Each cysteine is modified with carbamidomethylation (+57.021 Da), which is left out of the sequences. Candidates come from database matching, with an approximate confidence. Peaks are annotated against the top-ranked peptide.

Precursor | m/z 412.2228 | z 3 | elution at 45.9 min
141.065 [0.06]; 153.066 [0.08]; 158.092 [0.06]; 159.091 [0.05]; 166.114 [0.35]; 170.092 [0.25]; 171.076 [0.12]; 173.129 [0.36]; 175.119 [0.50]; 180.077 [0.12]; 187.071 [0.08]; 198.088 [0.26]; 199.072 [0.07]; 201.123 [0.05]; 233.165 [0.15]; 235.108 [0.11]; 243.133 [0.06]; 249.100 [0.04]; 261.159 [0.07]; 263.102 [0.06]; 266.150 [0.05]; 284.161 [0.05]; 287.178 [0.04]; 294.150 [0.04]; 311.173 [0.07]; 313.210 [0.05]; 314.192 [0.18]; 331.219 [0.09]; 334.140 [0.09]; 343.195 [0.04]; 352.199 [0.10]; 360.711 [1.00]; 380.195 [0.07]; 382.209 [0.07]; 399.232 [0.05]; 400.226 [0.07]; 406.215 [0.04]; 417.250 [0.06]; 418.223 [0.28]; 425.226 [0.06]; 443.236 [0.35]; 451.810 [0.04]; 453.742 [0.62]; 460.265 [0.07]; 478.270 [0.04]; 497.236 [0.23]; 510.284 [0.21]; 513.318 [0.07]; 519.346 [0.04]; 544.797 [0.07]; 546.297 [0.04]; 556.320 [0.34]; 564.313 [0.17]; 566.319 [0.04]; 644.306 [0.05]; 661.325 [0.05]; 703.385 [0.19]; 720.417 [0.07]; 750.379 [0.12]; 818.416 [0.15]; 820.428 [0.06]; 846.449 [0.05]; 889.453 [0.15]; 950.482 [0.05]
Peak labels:
- 175.119: y1 +R
- 331.219: y2 +R
- 166.114: y2(2+)
- 460.265: y3 +E
- 287.178: y4(2+) +L
- 720.417: y5 +F
- 360.711: y5(2+)
- 418.223: y6(2+) +D
- 453.742: y7(2+) +A
- 510.284: y8(2+) +I
- 158.092: y1-NH3
- 313.210: y2-H2O
- 314.192: y2-NH3
- 443.236: y3-NH3
- 556.320: y4-NH3
- 703.385: y5-NH3
- 352.199: y5-NH3(2+)
- 818.416: y6-NH3
- 889.453: y7-NH3
- 544.797: y9-H2O(2+)
- 198.088: b2-H2O
- 199.072: b2-NH3
- 311.173: b3-H2O
- 382.209: b4-H2O
- 497.236: b5-H2O
- 644.306: b6-H2O
- 406.215: p-H2O(3+)
- 173.129: int(SI-CO)
- 187.071: int(AD)
- 201.123: int(SI)
- 233.165: int(FL-CO)
- 235.108: int(DF-CO)
- 243.133: int(LE)
- 261.159: int(FL)
- 263.102: int(DF)
- 334.140: int(ADF)
- 399.232: int(LER)
Best candidate: QSIADFLERR (confidence 0.99)
PTMs: none
Molecular formula: C53H87N17O17
Theoretical neutral mass: 1233.6466 Da
Error: -0.0 ppm
Cleavages seen: 8 of 9
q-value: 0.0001
Source protein: Glutamate pyruvate transaminase (MMYC01_200025, A0A150ASR7)
Position in protein: 128-137
Organism: Madurella mycetomatis
Order taken from the database: Q1-S2

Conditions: The sample was sourced from Madurella mycetomatis. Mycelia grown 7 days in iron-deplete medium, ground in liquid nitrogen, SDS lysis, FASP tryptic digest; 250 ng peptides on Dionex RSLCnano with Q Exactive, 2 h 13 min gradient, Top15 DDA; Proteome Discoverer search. Sample details: strain: MM55; material: mycelia; treatment: iron limitation; time: 7 days; medium: iron-deplete yeast nitrogen base with glucose and glutamine, pH 6.5; extract: SDS lysate, FASP tryptic digest. Cleaved with trypsin. Fragmentation was carried out by HCD, with Q Exactive as the instrument.